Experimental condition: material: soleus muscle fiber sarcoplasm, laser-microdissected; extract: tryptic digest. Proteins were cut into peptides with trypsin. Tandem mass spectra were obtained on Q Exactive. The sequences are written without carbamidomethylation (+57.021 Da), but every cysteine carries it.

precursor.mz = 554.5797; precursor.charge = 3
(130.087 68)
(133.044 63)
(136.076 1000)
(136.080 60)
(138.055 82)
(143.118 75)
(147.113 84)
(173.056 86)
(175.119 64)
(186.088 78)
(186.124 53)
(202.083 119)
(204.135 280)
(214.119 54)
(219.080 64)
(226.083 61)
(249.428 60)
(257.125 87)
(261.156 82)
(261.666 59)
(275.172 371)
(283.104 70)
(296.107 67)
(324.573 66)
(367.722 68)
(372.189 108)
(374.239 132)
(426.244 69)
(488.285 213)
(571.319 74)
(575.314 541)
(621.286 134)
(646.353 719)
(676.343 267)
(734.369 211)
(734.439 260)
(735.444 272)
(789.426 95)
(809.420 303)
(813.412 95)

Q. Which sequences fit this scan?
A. GDAGQYTCYASNVAGK
Posterior probability: 0.99
Competing matches: none

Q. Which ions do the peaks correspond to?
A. 136.076 is Y immonium, 646.353 is y7, 575.314 is y6, 275.172 is y3, 809.420 is y8, 204.135 is y2, 488.285 is y5, 374.239 is y4, 202.083 is int(SN), 372.189 is int(ASNV), 257.125 is int(AGQ), 173.056 is b2, 147.113 is y1, 186.088 is int(GQ), 283.104 is b4-H2O, 130.087 is y1-NH3, 133.044 is C(cam) immonium, 226.083 is b3-H2O, 214.119 is int(NV), 186.124 is y2-H2O

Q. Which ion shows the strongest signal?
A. m/z 136.076 is due to Y immonium, that is, the immonium ion of tyrosine.

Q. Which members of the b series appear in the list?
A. b2.

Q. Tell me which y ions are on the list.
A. y1, y2, y3, y4, y5, y6, y7 and y8.